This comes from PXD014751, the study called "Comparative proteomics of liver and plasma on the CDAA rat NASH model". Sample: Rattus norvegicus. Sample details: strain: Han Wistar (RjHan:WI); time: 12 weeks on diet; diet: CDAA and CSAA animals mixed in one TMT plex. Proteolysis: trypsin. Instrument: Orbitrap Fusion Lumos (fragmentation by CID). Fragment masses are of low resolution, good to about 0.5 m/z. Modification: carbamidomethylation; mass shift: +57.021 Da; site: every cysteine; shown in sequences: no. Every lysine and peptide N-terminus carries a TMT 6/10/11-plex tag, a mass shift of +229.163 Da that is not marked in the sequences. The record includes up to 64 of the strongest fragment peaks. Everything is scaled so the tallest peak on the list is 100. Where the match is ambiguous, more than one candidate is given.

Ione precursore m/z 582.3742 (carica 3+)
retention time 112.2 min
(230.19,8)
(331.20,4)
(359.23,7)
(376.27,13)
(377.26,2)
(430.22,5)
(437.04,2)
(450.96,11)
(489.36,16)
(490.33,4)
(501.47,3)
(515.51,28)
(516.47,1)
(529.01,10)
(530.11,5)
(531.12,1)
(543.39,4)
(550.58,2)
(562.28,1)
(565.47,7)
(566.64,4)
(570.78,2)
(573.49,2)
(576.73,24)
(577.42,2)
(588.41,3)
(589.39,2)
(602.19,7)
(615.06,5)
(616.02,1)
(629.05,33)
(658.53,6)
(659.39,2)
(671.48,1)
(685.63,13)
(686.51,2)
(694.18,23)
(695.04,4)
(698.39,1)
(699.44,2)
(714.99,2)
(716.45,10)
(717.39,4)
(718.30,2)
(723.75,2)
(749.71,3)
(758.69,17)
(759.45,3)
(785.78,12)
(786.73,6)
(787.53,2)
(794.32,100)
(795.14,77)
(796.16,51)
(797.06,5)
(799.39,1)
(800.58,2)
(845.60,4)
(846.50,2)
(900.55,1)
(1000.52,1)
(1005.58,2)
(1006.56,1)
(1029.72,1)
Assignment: EALKEQVIK (secure)
Molecular formula: C71[13C]12H144N15[15N]3O21
Monoisotopic mass: 1744.1067 Da
Explained intensity: 38%
Interpreted peaks:
* 376.27 = y1
* 489.36 = y2
* 588.41 = y3
* 716.45 = y4
* 845.60 = y5
* 602.19 = y6 2+
* 658.53 = y7 2+
* 694.18 = y8 2+
* 430.22 = b2
* 543.39 = b3
* 900.55 = b4
* 450.96 = b4 2+
* 515.51 = b5 2+
* 629.05 = b7 2+
* 685.63 = b8 2+
* 699.44 = y4-NH3
* 331.20 = a1
* 576.73 = precursor-H2O 3+
* 377.26 = y1 isotope
* 490.33 = y2 isotope
* 589.39 = y3 isotope
* 717.39 = y4 isotope
* 846.50 = y5 isotope